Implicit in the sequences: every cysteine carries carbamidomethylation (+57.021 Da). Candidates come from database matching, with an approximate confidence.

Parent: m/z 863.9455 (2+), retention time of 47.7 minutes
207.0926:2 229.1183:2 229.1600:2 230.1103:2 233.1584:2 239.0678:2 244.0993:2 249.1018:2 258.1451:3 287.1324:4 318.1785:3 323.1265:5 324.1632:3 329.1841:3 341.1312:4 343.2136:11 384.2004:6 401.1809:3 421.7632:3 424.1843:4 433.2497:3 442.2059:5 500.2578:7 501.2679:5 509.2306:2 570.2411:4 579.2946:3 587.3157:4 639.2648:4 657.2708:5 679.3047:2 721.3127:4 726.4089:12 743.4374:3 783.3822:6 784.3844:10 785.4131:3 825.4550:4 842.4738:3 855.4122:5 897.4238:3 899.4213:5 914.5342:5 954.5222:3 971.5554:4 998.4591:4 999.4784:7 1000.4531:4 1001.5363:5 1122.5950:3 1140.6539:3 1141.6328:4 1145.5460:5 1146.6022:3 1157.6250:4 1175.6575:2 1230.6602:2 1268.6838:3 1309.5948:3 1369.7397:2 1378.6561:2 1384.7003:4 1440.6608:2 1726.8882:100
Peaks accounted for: 343.2136 is y3; 743.4374 is y6; 421.7632 is y7++; 971.5554 is y8; 1157.6250 is y10; 570.2411 is b5; 657.2708 is b6; 1384.7003 is b12; 726.4089 is y6-NH3; 954.5222 is y8-NH3; 1268.6838 is y11-NH3; 1369.7397 is y12-NH3; 424.1843 is b4-H2O; 639.2648 is b6-H2O
Match: (pyro)-QTQTQSVEVPFRPAR
Assignment confidence: 90%
Modified residues: cyclisation to pyroglutamate on the N-terminus
Formula: C75H119N23O24
Monoisotopic mass: 1725.8798 Da
Error: -2.0 ppm
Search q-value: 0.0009
Measured neutral mass: 1725.876 Da
Order taken from the database: Q1-Q5, P10-R12, P13-R15

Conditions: The specimen is from Oncorhynchus mykiss. The sample: material: posterior intestinal mucosa; treatment: Yersinia ruckeri biotype 2 (A7959-11) bath exposure; time: 3 days post exposure; extract: FASP tryptic digest. Digestion: trypsin. Instrument used: TripleTOF 5600.